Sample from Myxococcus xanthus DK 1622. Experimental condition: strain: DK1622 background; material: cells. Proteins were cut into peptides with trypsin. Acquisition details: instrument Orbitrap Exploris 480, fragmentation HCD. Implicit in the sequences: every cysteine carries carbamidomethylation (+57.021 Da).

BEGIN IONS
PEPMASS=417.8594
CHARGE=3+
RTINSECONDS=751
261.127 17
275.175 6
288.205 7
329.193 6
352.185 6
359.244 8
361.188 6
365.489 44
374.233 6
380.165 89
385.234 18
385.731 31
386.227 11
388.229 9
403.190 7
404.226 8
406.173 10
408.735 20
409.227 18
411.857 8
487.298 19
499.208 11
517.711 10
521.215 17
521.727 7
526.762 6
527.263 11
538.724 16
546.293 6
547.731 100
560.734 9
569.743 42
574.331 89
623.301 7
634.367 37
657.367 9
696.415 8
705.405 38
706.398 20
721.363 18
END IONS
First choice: IPTEAANEAAAR and a calcium ion in place of two protons (+37.947 Da), position not fixed by the fragments 0.40; another sequence or form 0.60
Explained peaks:
m/z 380.17: y11+++
m/z 388.23: y4
m/z 406.17: y8++
m/z 411.86: prec-H2O+++
m/z 521.22: y10++
m/z 560.73: y11-H2O++
m/z 569.74: y11++